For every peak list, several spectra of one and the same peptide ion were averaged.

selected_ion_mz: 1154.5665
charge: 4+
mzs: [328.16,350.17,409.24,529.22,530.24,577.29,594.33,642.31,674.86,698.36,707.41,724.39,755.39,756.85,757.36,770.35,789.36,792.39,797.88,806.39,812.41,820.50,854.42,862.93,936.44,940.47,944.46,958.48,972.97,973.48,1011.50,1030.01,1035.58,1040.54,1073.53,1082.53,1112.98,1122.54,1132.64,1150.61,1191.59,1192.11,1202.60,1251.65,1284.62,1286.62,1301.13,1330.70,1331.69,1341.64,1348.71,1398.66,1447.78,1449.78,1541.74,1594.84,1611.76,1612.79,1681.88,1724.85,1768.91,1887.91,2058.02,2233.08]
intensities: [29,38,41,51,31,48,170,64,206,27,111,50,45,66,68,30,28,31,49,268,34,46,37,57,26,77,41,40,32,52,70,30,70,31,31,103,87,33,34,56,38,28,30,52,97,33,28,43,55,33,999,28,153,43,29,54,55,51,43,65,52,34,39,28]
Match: GAANDLRNQAAAMGGN(+0.98)VIYGISSPSQ(+0.98)GMLSSFVPTDSQIIGQVYK
Probability correct: 0.99
Modified residues: deamidation on N16 and deamidation on Q26
Molecular formula: C199H316N54O68S2
Theoretical neutral mass: 4614.2370 Da
Residues whose order the peaks leave open: G1-R7, I18-G20, P24-L29, S37-Q38, G41-Q42, V43-K45
Peak identities: y12 = 1348.71 | y12++ = 674.86 | y5 = 594.33 | y13 = 1447.78 | y6 = 707.41 | b11 = 1082.53 | b13 = 1284.62 | b9 = 940.47 | b10 = 1011.50 | y9 = 1035.58 | b16++ = 757.36 | b35-NH3++ = 1724.85 | internal PTDSQI = 642.31 | y10 = 1150.61 | y12-NH3 = 1331.69 | y14 = 1594.84 | y11 = 1251.65 | y16 = 1768.91 | b20++ = 973.48 | b17 = 1612.79 | internal PTDSQ = 529.22 | y13++ = 724.39 | b17-H2O++ = 797.88 | b12++ = 577.29 | y7 = 820.50 | y12-H2O = 1330.70 | y15 = 1681.88 | y3 = 409.24 | b18-H2O++ = 854.42 | b8 = 812.41 | b14 = 1341.64 | internal PTDSQ iso1 = 530.24 | b22++ = 1073.53 | b21++ = 1030.01 | b23 = 2233.08 | b15 = 1398.66 | y22++ = 1192.11 | b7 = 698.36 | b19-NH3++ = 936.44

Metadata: This one is from Escherichia coli. Ions fragmented via HCD.